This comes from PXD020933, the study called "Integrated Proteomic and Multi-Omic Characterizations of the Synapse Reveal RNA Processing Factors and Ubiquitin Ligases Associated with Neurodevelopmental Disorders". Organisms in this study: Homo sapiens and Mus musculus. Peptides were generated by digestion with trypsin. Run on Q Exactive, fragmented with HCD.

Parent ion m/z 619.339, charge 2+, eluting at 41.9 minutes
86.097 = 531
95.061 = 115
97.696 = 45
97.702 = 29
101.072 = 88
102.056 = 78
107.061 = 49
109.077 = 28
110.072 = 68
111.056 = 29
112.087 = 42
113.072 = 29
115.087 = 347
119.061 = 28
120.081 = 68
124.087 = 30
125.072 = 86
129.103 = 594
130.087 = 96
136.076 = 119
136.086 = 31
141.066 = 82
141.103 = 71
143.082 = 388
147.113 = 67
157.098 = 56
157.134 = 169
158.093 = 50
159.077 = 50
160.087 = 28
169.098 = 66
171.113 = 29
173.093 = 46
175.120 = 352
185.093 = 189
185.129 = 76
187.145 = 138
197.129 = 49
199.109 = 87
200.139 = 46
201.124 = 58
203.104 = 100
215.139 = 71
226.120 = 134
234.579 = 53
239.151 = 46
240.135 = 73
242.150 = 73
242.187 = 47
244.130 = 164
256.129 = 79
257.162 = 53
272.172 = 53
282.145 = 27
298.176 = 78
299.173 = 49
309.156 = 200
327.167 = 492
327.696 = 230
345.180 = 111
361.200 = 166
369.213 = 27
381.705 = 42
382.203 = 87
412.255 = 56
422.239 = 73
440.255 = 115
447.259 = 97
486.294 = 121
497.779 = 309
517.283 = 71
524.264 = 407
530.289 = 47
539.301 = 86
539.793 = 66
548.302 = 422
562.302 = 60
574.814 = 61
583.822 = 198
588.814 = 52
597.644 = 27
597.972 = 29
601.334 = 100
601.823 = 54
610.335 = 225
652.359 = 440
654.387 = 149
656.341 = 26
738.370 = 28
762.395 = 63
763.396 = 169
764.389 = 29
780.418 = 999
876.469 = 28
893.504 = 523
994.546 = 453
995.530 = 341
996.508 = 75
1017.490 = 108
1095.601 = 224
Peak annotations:
175.120: y1
361.200: y2
524.264: y3
652.359: y4
780.418: y5
893.504: y6
447.259: y6^2+
994.546: y7
497.779: y7^2+
1095.601: y8
548.302: y8^2+
583.822: y9^2+
143.082: b2
244.130: b3
345.180: b4
158.093: y1-NH3
763.396: y5-NH3
382.203: y5-NH3^2+
876.469: y6-NH3
539.301: y8-H2O^2+
539.793: y8-NH3^2+
574.814: y9-H2O^2+
125.072: b2-H2O
226.120: b3-H2O
327.167: b4-H2O
440.255: b5-H2O
115.087: a2
610.335: p-H2O^2+
173.093: AT internal
185.093: TT-H2O internal
187.145: TI-CO internal
197.129: TI-H2O internal
203.104: TT internal
215.139: TI internal
242.150: IQ internal
257.162: QK internal
86.097: imm. L/I
101.072: imm. Q
112.087: imm. R-NH3
136.076: imm. Y
Peptide candidates:
1) AATTIQKYWR: 99%
PTMs: none
Theoretical neutral mass: 1236.6615 Da
Explained intensity: 65%
Cleavages seen: 9 of 9
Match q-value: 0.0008
Organism: Mus musculus
Measured neutral mass: 1236.663 Da
Order taken from the database: none